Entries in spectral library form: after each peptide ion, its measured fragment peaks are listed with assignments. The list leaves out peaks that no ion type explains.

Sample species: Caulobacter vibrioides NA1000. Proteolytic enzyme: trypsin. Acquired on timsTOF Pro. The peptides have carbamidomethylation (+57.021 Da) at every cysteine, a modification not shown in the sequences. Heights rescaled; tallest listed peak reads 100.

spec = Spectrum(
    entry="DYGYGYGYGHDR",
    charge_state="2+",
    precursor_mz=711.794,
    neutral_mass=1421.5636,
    data={1422.5684: (100, "prec"), 924.3922: (77, "y8"), 704.3102: (50, "y6"), 867.3849: (29, "y7"), 702.7853: (27, "prec-H2O^2+"), 251.1026: (23, "a2"), 279.0943: (22, "b2"), 336.1141: (21, "b3"), 484.2250: (21, "y4"), 544.2365: (13, "y9^2+"), 572.7389: (8, "y10^2+"), 776.2792: (6, "b7"), 538.1957: (6, "b5-H2O"), 647.2863: (6, "y5"), 687.2864: (5, "y6-NH3"), 758.2872: (5, "b7-H2O"), 1144.4662: (4, "y10"), 556.2047: (3, "b5")}
)
Confidence: very likely

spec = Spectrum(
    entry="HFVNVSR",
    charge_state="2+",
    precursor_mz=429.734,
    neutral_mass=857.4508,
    data={721.3979: (100, "y6"), 574.3306: (84, "y5"), 858.4598: (19, "prec"), 475.2613: (19, "y4"), 285.1323: (15, "b2"), 257.1374: (15, "a2"), 366.1920: (7, "b3-H2O"), 556.3115: (6, "y5-H2O"), 214.1181: (4, "int(VN)"), 498.2466: (3, "b4"), 703.3944: (3, "y6-H2O"), 301.1500: (2, "int(NVS)"), 704.3739: (2, "y6-NH3"), 344.1896: (2, "y3-NH3"), 457.2518: (2, "y4-H2O"), 458.2322: (2, "y4-NH3"), 361.2225: (2, "y3"), 245.1215: (2, "y2-NH3"), 597.3205: (2, "b5"), 569.3212: (1, "a5"), 361.2083: (1, "y6^2+")}
)
Confidence: near certain

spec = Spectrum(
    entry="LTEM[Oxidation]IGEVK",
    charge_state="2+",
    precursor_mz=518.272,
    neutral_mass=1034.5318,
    data={432.2449: (100, "y4"), 922.4631: (88, "y8"), 692.3715: (80, "y6"), 509.2681: (74, "prec-H2O^2+"), 545.3342: (56, "y5"), 757.4091: (56, "y7-CH4SO"), 821.4079: (36, "y7"), 375.2249: (32, "y3"), 461.7344: (30, "y8^2+"), 344.1819: (28, "b3"), 597.3304: (22, "b6-CH4SO"), 871.4315: (22, "b8-H2O")}
)
Confidence: near certain

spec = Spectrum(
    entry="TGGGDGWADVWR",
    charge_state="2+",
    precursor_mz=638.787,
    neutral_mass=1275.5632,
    data={1276.5647: (100, "prec"), 646.3310: (66, "y5"), 889.4282: (37, "y7"), 832.4047: (26, "y6"), 460.2630: (25, "y3"), 361.1973: (20, "y2"), 575.2962: (16, "y4"), 1118.5082: (13, "y10"), 603.2534: (12, "a7"), 629.7852: (10, "prec-H2O^2+"), 388.1454: (10, "b5"), 631.2489: (9, "b7"), 613.2476: (7, "b7-H2O"), 684.2694: (6, "b8-H2O"), 1004.4560: (6, "y8"), 702.2887: (6, "b8"), 579.2635: (6, "y11-H2O^2+"), 370.1370: (4, "b5-H2O"), 588.2578: (4, "y11^2+"), 1061.4794: (4, "y9"), 416.1570: (4, "int(GDGW)")}
)
Confidence: near certain